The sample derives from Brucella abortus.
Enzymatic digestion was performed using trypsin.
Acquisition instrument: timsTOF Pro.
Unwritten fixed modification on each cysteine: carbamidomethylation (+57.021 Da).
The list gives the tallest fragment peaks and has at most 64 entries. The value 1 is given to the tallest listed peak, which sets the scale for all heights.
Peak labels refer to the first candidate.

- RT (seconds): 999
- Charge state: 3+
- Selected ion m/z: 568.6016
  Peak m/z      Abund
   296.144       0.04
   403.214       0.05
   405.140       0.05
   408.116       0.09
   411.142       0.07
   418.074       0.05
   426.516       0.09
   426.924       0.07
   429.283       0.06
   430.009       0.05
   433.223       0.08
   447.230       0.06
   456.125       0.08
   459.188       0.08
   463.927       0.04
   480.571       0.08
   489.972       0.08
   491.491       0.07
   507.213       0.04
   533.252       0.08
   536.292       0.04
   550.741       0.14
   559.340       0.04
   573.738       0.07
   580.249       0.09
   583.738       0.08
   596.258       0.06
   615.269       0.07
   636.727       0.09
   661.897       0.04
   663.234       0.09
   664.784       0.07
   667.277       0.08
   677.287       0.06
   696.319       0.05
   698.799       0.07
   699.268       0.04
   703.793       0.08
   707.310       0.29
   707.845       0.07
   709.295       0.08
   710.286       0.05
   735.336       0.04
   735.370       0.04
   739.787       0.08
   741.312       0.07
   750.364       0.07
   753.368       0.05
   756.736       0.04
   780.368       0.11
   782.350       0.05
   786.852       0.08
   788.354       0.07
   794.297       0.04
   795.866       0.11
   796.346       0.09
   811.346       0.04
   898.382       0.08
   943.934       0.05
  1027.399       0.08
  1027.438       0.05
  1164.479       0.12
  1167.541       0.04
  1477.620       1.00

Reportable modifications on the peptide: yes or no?
Yes, the following: oxidation on M12.

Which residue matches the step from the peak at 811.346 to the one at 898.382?
The gap is 87.036, which matches serine (S), residue mass 87.032.

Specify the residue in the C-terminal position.
R, arginine.

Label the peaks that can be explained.
y12 at 1477.620, y9 at 1164.479, y13^2 at 795.866, y7 at 898.382, y11^2 at 703.793, y13-H2O^2 at 786.852, y9-H2O^2 at 573.738, b8^2 at 447.230, y6 at 811.346

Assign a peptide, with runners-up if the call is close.
LLANQHESLESM(+15.99)CR - 0.99

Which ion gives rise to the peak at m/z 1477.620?
At m/z 1477.620 the ion is y12, which denotes the last 12 residues (ANQHESLESMCR), charge 1+.